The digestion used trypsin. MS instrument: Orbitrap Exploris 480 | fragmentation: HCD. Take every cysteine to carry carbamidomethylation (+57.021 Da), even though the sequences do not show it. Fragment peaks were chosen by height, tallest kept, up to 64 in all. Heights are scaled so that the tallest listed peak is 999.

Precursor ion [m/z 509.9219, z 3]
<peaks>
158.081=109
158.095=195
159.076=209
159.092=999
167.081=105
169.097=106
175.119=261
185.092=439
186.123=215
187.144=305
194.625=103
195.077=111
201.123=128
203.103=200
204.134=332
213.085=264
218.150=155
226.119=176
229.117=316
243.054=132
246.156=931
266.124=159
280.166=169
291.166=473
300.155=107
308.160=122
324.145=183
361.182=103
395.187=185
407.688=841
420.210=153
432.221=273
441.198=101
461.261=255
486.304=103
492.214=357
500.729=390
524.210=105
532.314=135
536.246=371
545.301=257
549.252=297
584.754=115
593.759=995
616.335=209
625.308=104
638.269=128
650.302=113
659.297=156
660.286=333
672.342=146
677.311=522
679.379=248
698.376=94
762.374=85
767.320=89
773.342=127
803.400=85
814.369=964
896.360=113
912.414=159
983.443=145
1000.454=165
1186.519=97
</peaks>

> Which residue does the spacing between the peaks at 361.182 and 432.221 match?
The peaks are 71.039 apart, matching alanine (A) with residue mass 71.037.

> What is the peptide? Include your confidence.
{"NAARPDASEALADAR": 0.99}

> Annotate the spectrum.
a2+: 158.10
y1+: 175.12
y2+: 246.16
LAD internal: 300.16
y3+: 361.18
y4+: 432.22
y10-H2O++: 500.73
y5+: 545.30
y6+: 616.34
b6+: 625.31
b14++: 677.31
b9+: 912.41
b10+: 983.44
y10-H2O+: 1000.45
Probably mixed in: ETIDAWHQEESGK/3 at m/z 510.57, with y2+ 204.13, y3+ 291.17, y4+ 420.21, y5+ 549.25, y7+ 814.37